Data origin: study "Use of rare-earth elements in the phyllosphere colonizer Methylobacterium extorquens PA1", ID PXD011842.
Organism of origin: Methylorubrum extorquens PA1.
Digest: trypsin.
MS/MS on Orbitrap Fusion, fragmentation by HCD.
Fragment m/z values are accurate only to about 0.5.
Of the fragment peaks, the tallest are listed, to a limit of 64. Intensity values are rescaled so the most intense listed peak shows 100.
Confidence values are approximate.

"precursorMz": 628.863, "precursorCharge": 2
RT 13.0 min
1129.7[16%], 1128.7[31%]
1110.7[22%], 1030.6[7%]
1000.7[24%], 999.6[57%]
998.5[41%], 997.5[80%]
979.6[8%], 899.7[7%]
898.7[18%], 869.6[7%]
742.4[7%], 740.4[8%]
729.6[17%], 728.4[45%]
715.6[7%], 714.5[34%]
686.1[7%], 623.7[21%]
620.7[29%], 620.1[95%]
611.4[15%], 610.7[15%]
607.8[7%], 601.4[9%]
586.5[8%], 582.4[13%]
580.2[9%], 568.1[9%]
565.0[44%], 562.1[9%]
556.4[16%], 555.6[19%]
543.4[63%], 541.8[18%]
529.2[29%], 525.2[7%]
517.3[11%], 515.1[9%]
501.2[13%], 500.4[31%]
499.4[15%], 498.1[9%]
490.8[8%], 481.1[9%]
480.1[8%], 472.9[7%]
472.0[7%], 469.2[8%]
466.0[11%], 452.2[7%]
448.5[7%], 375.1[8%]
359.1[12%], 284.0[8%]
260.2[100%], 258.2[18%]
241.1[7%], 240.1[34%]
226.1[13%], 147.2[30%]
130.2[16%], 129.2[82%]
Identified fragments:
129.2	y1-H2O+
147.2	y1+
240.1	b2-H2O+
258.2	b2+
260.2	y2+
359.1	b3+
375.1	y3+
499.4	b10++
500.4	y10++
525.2	y5-H2O+
529.2	b5+
543.4	y5+
565.0	y11++
586.5	b6+
620.1	precursor-H2O++
714.5	b7+
715.6	b7+ 13C
728.4	y7+
898.7	y9+
899.7	y9+ 13C
979.6	b10-H2O+
997.5	b10+
998.5	b10+ 13C
999.6	y10+
1000.7	y10+ 13C
1110.7	b11+
1128.7	y11+
1129.7	y11+ 13C
Likeliest peptide: KETGIGKPADLK - 99%
Modifications: none; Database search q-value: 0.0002; Protein match: Putative aliphatic sulfonates-binding protein (KEC54_01430, A0AAX3WFX3); Organism: Methylorubrum extorquens; Order not fixed by the main ion series: G4-I5, P8-A9